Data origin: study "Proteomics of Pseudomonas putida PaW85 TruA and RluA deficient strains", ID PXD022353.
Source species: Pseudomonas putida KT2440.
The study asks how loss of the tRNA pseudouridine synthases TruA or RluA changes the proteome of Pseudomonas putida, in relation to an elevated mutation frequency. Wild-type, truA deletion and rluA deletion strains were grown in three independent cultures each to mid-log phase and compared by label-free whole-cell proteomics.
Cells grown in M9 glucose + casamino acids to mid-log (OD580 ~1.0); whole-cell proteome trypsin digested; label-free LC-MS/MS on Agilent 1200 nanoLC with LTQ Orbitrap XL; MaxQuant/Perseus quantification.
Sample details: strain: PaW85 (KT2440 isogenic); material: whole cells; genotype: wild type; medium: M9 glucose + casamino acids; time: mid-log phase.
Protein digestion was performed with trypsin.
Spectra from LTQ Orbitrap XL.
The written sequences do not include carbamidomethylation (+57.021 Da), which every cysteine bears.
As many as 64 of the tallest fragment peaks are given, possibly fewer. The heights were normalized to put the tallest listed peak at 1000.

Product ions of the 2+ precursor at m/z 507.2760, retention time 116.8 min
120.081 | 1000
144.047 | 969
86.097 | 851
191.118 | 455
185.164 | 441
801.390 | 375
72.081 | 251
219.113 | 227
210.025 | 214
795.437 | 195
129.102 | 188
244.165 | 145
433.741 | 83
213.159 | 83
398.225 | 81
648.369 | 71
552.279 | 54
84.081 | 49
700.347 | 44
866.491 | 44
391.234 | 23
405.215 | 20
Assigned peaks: 244.165 = y2 +PK | 391.234 = y3 +F | 648.369 = y5 +EK | 795.437 = y6 +F | 398.225 = y6^2 | 866.491 = y7 +A | 433.741 = y7^2 | 219.113 = b2 +FA | 129.102 = y1-18 | 191.118 = a2 | 405.215 = int(FEK) | 552.279 = int(FEKF) | 84.081 = immonium K-17 | 120.081 = immonium F
Assignment: FAFEKFPK (confident)
Modified residues: none; Calculated monoisotopic mass: 1012.5382 Da; Precursor mass error: -0.7 ppm; Explained intensity: 45%; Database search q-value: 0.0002; Residues the ladder does not order: E4-K5, P7-K8